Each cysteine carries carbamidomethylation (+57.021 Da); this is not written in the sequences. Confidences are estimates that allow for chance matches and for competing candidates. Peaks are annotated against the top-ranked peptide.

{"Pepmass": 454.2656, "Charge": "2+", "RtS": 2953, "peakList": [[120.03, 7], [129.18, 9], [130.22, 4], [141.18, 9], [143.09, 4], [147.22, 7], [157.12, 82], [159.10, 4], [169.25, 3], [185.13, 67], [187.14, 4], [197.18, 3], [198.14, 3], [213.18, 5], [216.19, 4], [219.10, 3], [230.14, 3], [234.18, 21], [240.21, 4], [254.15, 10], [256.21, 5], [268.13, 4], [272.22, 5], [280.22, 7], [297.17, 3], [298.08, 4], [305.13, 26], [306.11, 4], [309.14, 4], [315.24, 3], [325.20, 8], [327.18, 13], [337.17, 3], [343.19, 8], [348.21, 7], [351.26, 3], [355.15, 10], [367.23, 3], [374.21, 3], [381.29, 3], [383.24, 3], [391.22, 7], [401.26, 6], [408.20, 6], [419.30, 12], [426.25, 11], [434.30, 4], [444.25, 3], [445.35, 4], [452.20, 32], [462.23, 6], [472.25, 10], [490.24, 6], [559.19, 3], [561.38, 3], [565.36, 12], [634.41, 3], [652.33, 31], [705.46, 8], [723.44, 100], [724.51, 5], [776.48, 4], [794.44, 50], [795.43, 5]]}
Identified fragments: 120.03 is immonium F, 129.18 is y1-H2O, 147.22 is y1, 157.12 is a2, 185.13 is b2, 216.19 is y2-H2O, 234.18 is y2, 256.21 is b3, 305.13 is y3, 315.24 is a4, 325.20 is b4-H2O, 327.18 is y6++, 343.19 is b4, 434.30 is y4-H2O, 452.20 is y4, 565.36 is y5, 634.41 is y6-H2O, 652.33 is y6, 705.46 is y7-H2O, 723.44 is y7, 724.51 is y7 isotope, 776.48 is y8-H2O, 794.44 is y8, 795.43 is y8 isotope
Candidates: {"LAASLFASK": "99%"}
Modifications: none
Molecular formula: C42H70N10O12
Calculated monoisotopic mass: 906.5175 Da
Precursor mass error: -0.9 ppm
Backbone bonds with an ion: 8 of 8
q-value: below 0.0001
Organism: Salmonella phage

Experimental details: Organism of origin: Salmonella phage SPN3US. Sample conditions: material: cells; medium: M9CA medium with glucose. Enzymatic digestion was performed using trypsin. Acquisition instrument: Orbitrap Fusion Lumos. The fragment scans are low resolution (about ±0.5 m/z).